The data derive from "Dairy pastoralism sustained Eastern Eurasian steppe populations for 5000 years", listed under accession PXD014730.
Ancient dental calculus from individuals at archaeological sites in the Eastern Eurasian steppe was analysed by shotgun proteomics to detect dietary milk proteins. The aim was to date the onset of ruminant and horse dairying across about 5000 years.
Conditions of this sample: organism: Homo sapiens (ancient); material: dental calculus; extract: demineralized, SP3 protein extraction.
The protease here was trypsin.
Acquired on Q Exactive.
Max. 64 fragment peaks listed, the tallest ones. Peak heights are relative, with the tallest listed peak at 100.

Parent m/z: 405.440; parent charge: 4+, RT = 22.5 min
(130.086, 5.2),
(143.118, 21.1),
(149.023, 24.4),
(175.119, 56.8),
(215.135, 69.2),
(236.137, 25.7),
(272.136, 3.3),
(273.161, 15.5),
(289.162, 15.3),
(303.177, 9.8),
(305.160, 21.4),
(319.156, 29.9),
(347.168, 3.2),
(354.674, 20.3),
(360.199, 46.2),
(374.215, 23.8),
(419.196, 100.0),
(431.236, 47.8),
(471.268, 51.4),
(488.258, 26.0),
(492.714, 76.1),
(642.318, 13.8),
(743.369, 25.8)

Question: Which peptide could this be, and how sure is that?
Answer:
* VREDHAEM(ox)FGAANR (99%)

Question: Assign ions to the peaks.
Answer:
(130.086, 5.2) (?),
(143.118, 21.1) (?),
(149.023, 24.4) (?),
(175.119, 56.8) (y1),
(215.135, 69.2) (?),
(236.137, 25.7) (?),
(272.136, 3.3) (y2-NH3),
(273.161, 15.5) (?),
(289.162, 15.3) (y2),
(303.177, 9.8) (?),
(305.160, 21.4) (?),
(319.156, 29.9) (b5²⁺),
(347.168, 3.2) (?),
(354.674, 20.3) (b6²⁺),
(360.199, 46.2) (y3),
(374.215, 23.8) (?),
(419.196, 100.0) (b7²⁺),
(431.236, 47.8) (y4),
(471.268, 51.4) (?),
(488.258, 26.0) (y5),
(492.714, 76.1) (b8²⁺),
(642.318, 13.8) (?),
(743.369, 25.8) (?)